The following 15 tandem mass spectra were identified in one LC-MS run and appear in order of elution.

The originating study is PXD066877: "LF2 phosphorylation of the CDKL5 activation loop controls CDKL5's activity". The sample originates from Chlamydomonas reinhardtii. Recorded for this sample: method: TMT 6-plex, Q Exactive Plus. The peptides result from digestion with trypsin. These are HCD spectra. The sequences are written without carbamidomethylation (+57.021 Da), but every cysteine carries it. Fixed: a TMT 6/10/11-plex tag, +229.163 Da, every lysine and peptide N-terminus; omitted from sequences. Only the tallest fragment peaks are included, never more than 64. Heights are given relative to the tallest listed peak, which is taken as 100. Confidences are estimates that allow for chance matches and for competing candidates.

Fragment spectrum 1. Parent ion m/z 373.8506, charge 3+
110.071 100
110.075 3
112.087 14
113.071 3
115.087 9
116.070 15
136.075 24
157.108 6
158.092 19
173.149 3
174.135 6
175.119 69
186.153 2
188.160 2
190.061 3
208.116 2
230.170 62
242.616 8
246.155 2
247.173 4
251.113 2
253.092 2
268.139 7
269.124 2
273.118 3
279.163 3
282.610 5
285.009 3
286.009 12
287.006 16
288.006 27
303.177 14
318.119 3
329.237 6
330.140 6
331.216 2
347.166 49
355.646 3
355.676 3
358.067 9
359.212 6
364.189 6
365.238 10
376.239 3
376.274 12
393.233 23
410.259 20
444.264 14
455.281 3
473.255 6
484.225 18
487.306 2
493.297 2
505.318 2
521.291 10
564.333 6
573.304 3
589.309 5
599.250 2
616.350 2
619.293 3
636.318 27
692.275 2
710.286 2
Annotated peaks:
y1: 175.119
y3: 347.166
y4: 484.225
y4²⁺: 242.616
y5: 599.250
b1: 393.233
b2: 521.291
b3: 636.318
y1-H2O: 157.108
y1-NH3: 158.092
y2-NH3: 273.118
y3-NH3: 330.140
y6-NH3: 710.286
y6-NH3²⁺: 355.646
b3-NH3: 619.293
a1: 365.238
a2: 493.297
internal DH: 253.092
imm(H): 110.071
imm(R-NH3): 112.087
imm(Y): 136.075
whole tag: 230.170
Peptide call: YQDHGDR, probability 99%
Molecular formula: C44[13C]4H71N14[15N]O16
Error: -0.7 ppm
Measured neutral mass: 1118.530 Da

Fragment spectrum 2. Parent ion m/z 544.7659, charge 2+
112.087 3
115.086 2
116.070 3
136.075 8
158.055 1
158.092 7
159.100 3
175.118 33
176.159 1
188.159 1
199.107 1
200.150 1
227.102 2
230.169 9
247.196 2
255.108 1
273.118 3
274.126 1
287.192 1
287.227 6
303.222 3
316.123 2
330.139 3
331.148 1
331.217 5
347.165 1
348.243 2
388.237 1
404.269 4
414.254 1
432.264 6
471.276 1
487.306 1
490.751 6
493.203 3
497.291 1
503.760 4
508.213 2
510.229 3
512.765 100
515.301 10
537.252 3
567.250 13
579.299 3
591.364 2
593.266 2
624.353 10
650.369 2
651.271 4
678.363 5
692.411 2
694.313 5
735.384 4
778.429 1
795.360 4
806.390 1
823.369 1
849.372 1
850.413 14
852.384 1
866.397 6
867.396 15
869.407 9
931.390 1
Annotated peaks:
y1: 175.118
y3: 347.165
y4: 510.229
b1: 331.217
b2: 432.264
b3: 579.299
y1-NH3: 158.092
y2-NH3: 273.118
y3-NH3: 330.139
y4-NH3: 493.203
y5-CH4SO: 593.266
y6-CH4SO: 694.313
b2-H2O: 414.254
b3-CH4SO: 515.301
b4-CH4SO: 678.363
b5-CH4SO: 735.384
b6-CH4SO: 850.413
a1: 303.222
a2: 404.269
precursor-CH4SO²⁺: 512.765
imm(R-NH3): 112.087
imm(Y): 136.075
whole tag: 230.169
Peptide call: TTM[+15.9949]YGDR, probability 98%
Molecular formula: C42[13C]4H74N11[15N]O16S
Error: +0.1 ppm
Source protein: RIB72 protein (CHLRE_02g091700v5, Q8LKK4)
Measured neutral mass: 1087.517 Da

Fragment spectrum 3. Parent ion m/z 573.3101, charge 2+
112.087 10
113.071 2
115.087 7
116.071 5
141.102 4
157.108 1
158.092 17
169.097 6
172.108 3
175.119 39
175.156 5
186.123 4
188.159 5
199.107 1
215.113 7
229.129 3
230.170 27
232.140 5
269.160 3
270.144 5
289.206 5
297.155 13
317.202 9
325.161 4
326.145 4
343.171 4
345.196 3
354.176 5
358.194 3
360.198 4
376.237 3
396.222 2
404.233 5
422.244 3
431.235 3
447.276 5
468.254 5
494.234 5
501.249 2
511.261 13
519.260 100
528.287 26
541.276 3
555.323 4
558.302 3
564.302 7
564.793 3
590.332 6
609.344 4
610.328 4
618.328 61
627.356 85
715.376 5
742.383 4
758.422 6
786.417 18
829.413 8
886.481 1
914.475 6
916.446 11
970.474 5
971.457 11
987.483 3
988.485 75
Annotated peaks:
y1: 175.119
y2: 232.140
y3: 360.198
y4: 431.235
y5: 528.287
y6: 627.356
y7: 742.383
y8: 829.413
b1: 317.202
b2: 404.233
b3: 519.260
b4: 618.328
b5: 715.376
b6: 786.417
b7: 914.475
y1-H2O: 157.108
y1-NH3: 158.092
y2-NH3: 215.113
y3-NH3: 343.171
y5-NH3: 511.261
y6-NH3: 610.328
b3-H2O: 501.249
a1: 289.206
a2: 376.237
a4: 590.332
a6: 758.422
a7: 886.481
precursor-H2O²⁺: 564.302
precursor-NH3²⁺: 564.793
internal PA-CO: 141.102
internal PA: 169.097
internal PAQ: 297.155
internal PAQG: 354.176
internal VPAQ: 396.222
imm(R-NH3): 112.087
whole tag: 230.170
Peptide call: SSDVPAQGR, probability 99%
Molecular formula: C44[13C]4H81N14[15N]O17
Error: +1.5 ppm
Source protein: Pherophorin domain-containing protein (CHLRE_17g696700v5, A0A2K3CNM5)
Measured neutral mass: 1144.606 Da

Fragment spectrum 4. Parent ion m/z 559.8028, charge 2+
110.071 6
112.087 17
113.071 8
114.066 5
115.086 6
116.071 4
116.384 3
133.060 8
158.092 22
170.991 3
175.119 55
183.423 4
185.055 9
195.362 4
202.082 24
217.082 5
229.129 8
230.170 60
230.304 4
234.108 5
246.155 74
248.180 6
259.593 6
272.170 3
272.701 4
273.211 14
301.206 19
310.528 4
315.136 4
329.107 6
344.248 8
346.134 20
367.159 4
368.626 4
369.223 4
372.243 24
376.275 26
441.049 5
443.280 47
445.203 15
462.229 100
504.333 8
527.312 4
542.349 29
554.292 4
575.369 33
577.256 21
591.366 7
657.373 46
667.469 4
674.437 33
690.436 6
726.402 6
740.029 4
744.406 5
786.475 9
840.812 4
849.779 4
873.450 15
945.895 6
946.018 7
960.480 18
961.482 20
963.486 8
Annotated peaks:
y1: 175.119
y2: 246.155
y4: 462.229
y5: 577.256
b1: 301.206
b2: 372.243
b3: 443.280
b4: 542.349
b5: 657.373
b6: 744.406
b7: 873.450
y1-NH3: 158.092
y2-NH3: 229.129
y4-NH3: 445.203
b6-H2O: 726.402
a1: 273.211
a2: 344.248
internal SE: 217.082
imm(R-NH3): 112.087
whole tag: 230.170
Peptide call: AAAVDSEAR, probability 99%
Molecular formula: C43[13C]4H80N13[15N]O17
Error: -1.8 ppm
Source protein: Uncharacterized protein (CHLRE_01g040600v5, A0A2K3E7E5)
Measured neutral mass: 1117.591 Da

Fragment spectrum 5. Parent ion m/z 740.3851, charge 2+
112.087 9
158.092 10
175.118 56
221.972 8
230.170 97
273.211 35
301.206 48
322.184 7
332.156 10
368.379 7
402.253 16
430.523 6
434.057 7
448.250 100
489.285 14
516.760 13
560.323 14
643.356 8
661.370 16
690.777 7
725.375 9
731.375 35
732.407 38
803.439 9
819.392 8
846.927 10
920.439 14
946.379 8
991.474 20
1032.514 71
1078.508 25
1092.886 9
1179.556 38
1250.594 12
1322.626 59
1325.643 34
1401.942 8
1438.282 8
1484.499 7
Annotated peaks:
y1: 175.118
y4: 448.250
y8: 819.392
y9: 920.439
y10: 991.474
y11: 1078.508
y12: 1179.556
b1: 301.206
b2: 402.253
b3: 489.285
b4: 560.323
b5: 661.370
b6: 732.407
b7: 803.439
b9: 1032.514
y1-NH3: 158.092
y3-NH3: 332.156
b5-H2O: 643.356
a1: 273.211
precursor-H2O²⁺: 731.375
imm(R-NH3): 112.087
whole tag: 230.170
Peptide call: ATSATAANDVSSR, probability 99%
Molecular formula: C56[13C]4H103N18[15N]O24
Error: +1.9 ppm
Source protein: Kinesin motor domain-containing protein (CHLRE_12g546100v5, A0A2K3D6I6)
Measured neutral mass: 1478.756 Da

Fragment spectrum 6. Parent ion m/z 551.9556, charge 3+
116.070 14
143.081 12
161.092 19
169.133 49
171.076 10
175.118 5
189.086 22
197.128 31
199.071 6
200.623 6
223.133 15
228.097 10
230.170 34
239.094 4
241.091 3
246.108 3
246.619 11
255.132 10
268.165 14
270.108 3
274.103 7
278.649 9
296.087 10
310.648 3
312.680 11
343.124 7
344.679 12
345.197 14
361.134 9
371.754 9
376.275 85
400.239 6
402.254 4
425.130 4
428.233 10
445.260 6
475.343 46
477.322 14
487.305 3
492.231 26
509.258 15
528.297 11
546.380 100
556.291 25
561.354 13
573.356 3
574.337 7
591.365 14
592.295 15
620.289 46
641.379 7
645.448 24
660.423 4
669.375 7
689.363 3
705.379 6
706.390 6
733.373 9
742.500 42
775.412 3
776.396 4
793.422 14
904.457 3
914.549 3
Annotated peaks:
y1: 376.275
y2: 477.322
y3: 591.365
y4: 706.390
y5: 793.422
b1: 345.197
b2: 492.231
b3: 620.289
b4: 733.373
y3-H2O: 573.356
y3-NH3: 574.337
y4-NH3: 689.363
y5-H2O: 775.412
y5-NH3: 776.396
y6-NH3: 904.457
b2-CH4SO: 428.233
b3-CH4SO: 556.291
b4-CH4SO: 669.375
a3: 592.295
a4: 705.379
whole tag: 230.170
Peptide call: DM[+15.9949]QIQSDNTK, probability 99%
Molecular formula: C62[13C]8H118N16[15N]2O25S
Error: +0.3 ppm
Source protein: Uncharacterized protein (CHLRE_12g484900v5, A0A2K3D1R4)
Measured neutral mass: 1652.845 Da

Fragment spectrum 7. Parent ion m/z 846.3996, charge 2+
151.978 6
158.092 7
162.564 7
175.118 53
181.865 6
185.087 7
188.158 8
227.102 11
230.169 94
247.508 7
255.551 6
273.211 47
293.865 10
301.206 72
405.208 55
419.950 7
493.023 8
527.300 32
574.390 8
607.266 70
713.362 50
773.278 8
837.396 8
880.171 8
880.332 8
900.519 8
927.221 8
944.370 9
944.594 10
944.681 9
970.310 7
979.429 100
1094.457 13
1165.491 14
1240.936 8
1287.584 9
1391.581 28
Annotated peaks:
y1: 175.118
y3: 405.208
y5: 607.266
y9: 979.429
y10: 1094.457
y11: 1165.491
y13: 1391.581
b1: 301.206
b3: 527.300
b5: 713.362
b11: 1287.584
y1-NH3: 158.092
a1: 273.211
precursor-H2O²⁺: 837.396
internal PE: 227.102
whole tag: 230.169
Peptide call: APEADGTVDSDTER, probability 99%
Molecular formula: C65[13C]4H111N18[15N]O30
Error: -0.1 ppm
Source protein: Flagellar associated protein (CHLRE_12g536600v5, A0A2K3D574)
Measured neutral mass: 1690.785 Da

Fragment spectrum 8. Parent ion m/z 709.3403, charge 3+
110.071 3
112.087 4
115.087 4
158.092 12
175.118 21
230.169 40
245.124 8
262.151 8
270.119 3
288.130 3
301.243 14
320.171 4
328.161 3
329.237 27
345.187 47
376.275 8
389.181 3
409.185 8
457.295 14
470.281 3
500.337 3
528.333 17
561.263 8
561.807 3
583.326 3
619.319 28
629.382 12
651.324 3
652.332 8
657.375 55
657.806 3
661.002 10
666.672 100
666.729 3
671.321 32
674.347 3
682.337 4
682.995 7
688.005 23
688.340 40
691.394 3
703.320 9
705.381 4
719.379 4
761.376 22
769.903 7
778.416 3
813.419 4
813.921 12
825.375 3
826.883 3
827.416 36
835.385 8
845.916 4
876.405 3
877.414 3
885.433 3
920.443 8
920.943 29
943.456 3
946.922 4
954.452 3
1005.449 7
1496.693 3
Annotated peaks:
y1: 175.118
y2: 262.151
y3: 409.185
y7: 825.375
b1: 329.237
b2: 457.295
b3: 528.333
b4: 657.375
b9²⁺: 651.324
y1-NH3: 158.092
y2-NH3: 245.124
y3-CH4SO: 345.187
y5-CH4SO: 561.263
y6-CH4SO: 674.347
y7-CH4SO: 761.376
y8-CH4SO: 876.405
y9-CH4SO: 1005.449
a1: 301.243
a3: 500.337
a4: 629.382
precursor-CH4SO³⁺: 688.005
imm(R-NH3): 112.087
whole tag: 230.169
precursor-CH4SO³⁺ iso1: 688.340
y8-CH4SO iso1: 877.414
Peptide call: VQAEPM[+15.9949]REDSITDM[+15.9949]SR, probability 99%
Molecular formula: C82[13C]4H145N24[15N]O33S2
Error: +0.4 ppm
Source protein: Calcium-dependent protein kinase (CHLRE_19g750597v5, A0A2K3CND8)
Measured neutral mass: 2124.999 Da

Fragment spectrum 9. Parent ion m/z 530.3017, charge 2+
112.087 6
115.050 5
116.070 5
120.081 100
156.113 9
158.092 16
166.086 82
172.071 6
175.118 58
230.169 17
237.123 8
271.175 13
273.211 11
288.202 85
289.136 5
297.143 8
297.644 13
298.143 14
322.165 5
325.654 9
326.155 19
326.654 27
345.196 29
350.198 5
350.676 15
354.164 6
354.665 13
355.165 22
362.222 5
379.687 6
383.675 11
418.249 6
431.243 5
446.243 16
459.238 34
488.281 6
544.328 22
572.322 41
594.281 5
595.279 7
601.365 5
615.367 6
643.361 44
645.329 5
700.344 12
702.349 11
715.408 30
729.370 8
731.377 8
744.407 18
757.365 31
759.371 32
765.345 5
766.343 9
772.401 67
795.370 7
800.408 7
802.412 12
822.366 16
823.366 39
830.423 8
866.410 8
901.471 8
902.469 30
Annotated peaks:
y1: 175.118
y2: 288.202
y4: 488.281
y5: 601.365
y6: 715.408
b1: 345.196
b2: 459.238
b3: 572.322
b4: 643.361
b5: 772.401
y1-NH3: 158.092
y2-NH3: 271.175
a2: 431.243
a3: 544.328
a4: 615.367
a5: 744.407
imm(R-NH3): 112.087
whole tag: 230.169
Peptide call: DNIAEIR, probability 98%
Molecular formula: C42[13C]4H79N12[15N]O15
Error: -3.3 ppm
Measured neutral mass: 1058.589 Da

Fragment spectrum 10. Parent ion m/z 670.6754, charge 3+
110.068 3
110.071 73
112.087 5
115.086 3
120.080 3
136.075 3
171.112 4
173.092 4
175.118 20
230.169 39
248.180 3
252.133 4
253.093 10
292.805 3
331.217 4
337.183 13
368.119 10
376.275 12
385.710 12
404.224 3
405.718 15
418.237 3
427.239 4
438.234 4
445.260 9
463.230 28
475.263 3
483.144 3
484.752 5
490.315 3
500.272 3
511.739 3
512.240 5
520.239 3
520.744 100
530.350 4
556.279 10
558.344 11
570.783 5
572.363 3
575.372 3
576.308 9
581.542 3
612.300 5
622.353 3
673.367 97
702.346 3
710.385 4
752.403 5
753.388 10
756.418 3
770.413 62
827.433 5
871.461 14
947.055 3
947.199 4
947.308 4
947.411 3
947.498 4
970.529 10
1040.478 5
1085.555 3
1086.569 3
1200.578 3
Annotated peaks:
y1: 175.118
y4: 404.224
y5: 475.263
y6: 576.308
y7²⁺: 337.183
y8: 770.413
y8²⁺: 385.710
y9: 871.461
y10: 970.529
y11: 1085.555
y12: 1200.578
b1: 331.217
b3: 445.260
b4: 558.344
b5: 673.367
b6²⁺: 405.718
b7²⁺: 463.230
b8: 1040.478
b8²⁺: 520.744
y8-H2O: 752.403
y8-NH3: 753.388
b8-H2O²⁺: 511.739
a4: 530.350
internal GL: 171.112
internal TA: 173.092
internal DH: 253.093
internal DHD: 368.119
internal PPTAA: 438.234
internal DHDD: 483.144
imm(H): 110.071
imm(R-NH3): 112.087
whole tag: 230.169
Peptide call: TGGLDHDDVTPPTAATGR, probability 99%
Molecular formula: C81[13C]4H137N24[15N]O31
Error: +1.3 ppm
Source protein: Uncharacterized protein (CHLRE_02g084150v5, A0A2K3E0P6)
Measured neutral mass: 2009.004 Da

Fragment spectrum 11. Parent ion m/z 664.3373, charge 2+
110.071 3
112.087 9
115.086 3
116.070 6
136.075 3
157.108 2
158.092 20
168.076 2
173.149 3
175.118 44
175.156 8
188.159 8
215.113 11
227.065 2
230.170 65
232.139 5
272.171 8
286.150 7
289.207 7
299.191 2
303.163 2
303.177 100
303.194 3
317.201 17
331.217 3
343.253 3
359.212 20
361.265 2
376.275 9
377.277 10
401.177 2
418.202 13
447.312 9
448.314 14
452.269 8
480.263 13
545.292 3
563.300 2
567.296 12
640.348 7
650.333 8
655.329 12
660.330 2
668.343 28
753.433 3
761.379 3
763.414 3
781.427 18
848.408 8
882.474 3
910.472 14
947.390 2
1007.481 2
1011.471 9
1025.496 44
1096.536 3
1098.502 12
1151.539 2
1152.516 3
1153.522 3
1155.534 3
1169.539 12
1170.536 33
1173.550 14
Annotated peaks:
y1: 175.118
y2: 232.139
y3: 303.177
y4: 418.202
y6: 660.330
y7: 761.379
y8: 848.408
y9: 1011.471
b1: 317.201
b2: 480.263
b3: 567.296
b4: 668.343
b5: 781.427
b6: 910.472
b7: 1025.496
b8: 1096.536
y1-H2O: 157.108
y1-NH3: 158.092
y2-NH3: 215.113
y3-NH3: 286.150
y4-NH3: 401.177
b4-H2O: 650.333
b5-H2O: 763.414
b7-H2O: 1007.481
a1: 289.207
a2: 452.269
a4: 640.348
a5: 753.433
a6: 882.474
precursor-H2O²⁺: 655.329
imm(R-NH3): 112.087
imm(Y): 136.075
whole tag: 230.170
Peptide call: SYSTLEDAGR, probability 99%
Molecular formula: C53[13C]4H91N14[15N]O21
Error: -1.4 ppm
Source protein: Uncharacterized protein (CHLRE_14g612250v5, A0A2K3CXB9)
Measured neutral mass: 1326.660 Da

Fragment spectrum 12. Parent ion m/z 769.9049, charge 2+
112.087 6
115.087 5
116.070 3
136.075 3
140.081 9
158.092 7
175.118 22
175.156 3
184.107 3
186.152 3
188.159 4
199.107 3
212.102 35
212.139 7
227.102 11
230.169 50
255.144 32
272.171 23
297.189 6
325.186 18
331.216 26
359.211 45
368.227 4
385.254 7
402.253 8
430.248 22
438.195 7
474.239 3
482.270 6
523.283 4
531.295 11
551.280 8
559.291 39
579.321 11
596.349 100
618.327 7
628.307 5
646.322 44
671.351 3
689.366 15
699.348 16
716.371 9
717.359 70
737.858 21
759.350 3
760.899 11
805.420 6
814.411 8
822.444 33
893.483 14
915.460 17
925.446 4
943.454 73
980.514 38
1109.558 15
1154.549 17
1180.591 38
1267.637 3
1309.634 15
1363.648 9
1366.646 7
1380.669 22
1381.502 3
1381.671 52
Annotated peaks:
y1: 175.118
y2: 272.171
y3: 385.254
y5: 596.349
y7: 822.444
y8: 893.483
y9: 980.514
y10: 1109.558
y11: 1180.591
b1: 359.211
b2: 430.248
b3: 559.291
b4: 646.322
b5: 717.359
b6: 814.411
b7: 943.454
b9: 1154.549
b10: 1267.637
y1-NH3: 158.092
y2-NH3: 255.144
y3-NH3: 368.227
y4-NH3: 482.270
y5-NH3: 579.321
y7-NH3: 805.420
b4-H2O: 628.307
b5-H2O: 699.348
b7-H2O: 925.446
a1: 331.216
a2: 402.253
a3: 531.295
a4: 618.327
a5: 689.366
a7: 915.460
precursor-H2O²⁺: 760.899
internal PN-CO: 184.107
internal PE-CO: 199.107
internal PN: 212.102
internal PE: 227.102
internal PNL: 325.186
internal PEPN: 438.195
internal PEPNL: 551.280
imm(R-NH3): 112.087
whole tag: 230.169
Peptide call: EAESAPEPNLPR, probability 99%
Molecular formula: C63[13C]4H108N17[15N]O23
Error: +0.9 ppm
Source protein: Uncharacterized protein (CHLRE_12g511750v5, A8IKV8)
Measured neutral mass: 1537.795 Da

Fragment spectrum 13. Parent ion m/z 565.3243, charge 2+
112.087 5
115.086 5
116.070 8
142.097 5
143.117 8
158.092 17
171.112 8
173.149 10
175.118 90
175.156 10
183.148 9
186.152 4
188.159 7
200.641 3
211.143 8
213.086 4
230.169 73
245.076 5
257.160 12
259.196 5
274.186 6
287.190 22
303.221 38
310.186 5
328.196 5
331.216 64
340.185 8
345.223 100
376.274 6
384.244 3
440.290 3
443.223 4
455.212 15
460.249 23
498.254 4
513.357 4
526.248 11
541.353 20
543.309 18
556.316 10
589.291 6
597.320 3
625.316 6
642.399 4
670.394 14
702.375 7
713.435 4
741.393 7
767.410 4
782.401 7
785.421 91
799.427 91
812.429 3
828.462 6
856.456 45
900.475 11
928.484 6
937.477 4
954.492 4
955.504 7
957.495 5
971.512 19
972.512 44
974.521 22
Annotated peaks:
y1: 175.118
y2: 274.186
y3: 345.223
y4: 460.249
y5: 589.291
y6: 702.375
y7: 799.427
b1: 331.216
b3: 541.353
b4: 670.394
b5: 785.421
b6: 856.456
y1-NH3: 158.092
y2-NH3: 257.160
y3-NH3: 328.196
y4-NH3: 443.223
y7-NH3: 782.401
b5-H2O: 767.410
a1: 303.221
a3: 513.357
a4: 642.399
a6: 828.462
precursor-H2O²⁺: 556.316
internal AV-CO: 143.117
internal AV: 171.112
internal PL-CO: 183.148
internal PL: 211.143
internal ED: 245.076
internal PLE: 340.185
internal PLED: 455.212
internal PLEDA: 526.248
internal PLEDAV: 625.316
imm(R-NH3): 112.087
whole tag: 230.169
Peptide call: TPLEDAVR, probability 99%
Molecular formula: C46[13C]4H85N12[15N]O16
Error: -0.1 ppm
Source protein: Protein kinase domain-containing protein (CHLRE_12g507750v5, A0A2K3D2U5)
Measured neutral mass: 1128.634 Da

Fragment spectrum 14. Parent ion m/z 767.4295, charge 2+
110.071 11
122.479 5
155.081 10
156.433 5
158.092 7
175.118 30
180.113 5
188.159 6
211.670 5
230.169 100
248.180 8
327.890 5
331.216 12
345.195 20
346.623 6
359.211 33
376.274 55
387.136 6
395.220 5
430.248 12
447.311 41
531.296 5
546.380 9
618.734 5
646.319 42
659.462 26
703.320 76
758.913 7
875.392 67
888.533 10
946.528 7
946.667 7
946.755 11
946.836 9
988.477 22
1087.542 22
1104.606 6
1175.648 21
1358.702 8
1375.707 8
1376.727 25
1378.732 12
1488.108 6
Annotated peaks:
y1: 376.274
y2: 447.311
y3: 546.380
y4: 659.462
y6: 888.533
y8: 1104.606
y9: 1175.648
b1: 359.211
b2: 430.248
b3: 531.296
b4: 646.319
b6: 875.392
b7: 988.477
b8: 1087.542
a1: 331.216
precursor-NH3²⁺: 758.913
whole tag: 230.169
Peptide call: EATDNDLVAK, probability 99%
Molecular formula: C60[13C]8H114N14[15N]2O23
Error: -0.5 ppm
Source protein: PhoD-like phosphatase domain-containing protein (CHLRE_01g045150v5, A0A2K3E7N7)
Measured neutral mass: 1532.844 Da

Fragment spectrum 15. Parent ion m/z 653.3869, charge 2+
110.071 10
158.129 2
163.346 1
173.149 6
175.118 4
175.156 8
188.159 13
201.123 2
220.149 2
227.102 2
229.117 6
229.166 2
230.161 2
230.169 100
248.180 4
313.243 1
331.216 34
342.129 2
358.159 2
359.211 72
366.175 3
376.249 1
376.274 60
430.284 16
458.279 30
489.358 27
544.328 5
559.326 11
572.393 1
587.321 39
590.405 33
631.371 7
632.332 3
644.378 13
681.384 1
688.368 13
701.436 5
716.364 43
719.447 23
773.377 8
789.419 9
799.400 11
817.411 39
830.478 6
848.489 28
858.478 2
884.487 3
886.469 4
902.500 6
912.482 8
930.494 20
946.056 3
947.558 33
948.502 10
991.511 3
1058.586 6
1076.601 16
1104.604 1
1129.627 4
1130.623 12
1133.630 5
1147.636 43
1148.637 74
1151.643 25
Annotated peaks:
y1: 376.274
y2: 489.358
y3: 590.405
y4: 719.447
y5: 848.489
y6: 947.558
b1: 359.211
b2: 458.279
b3: 587.321
b4: 716.364
b5: 817.411
b6: 930.494
y3-H2O: 572.393
y4-H2O: 701.436
y5-H2O: 830.478
b5-H2O: 799.400
b6-H2O: 912.482
a1: 331.216
a2: 430.284
a3: 559.326
a4: 688.368
a5: 789.419
a6: 902.500
precursor-H2O²⁺: 644.378
internal VE-CO: 201.123
internal VE: 229.117
internal VEE: 358.159
whole tag: 230.169
Peptide call: EVEETLK, probability 99%
Molecular formula: C52[13C]8H102N10[15N]2O19
Error: -0.1 ppm
Source protein: Dynein axonemal heavy chain 7 (CHLRE_05g244250v5, A0A2K3DSC5)
Measured neutral mass: 1304.759 Da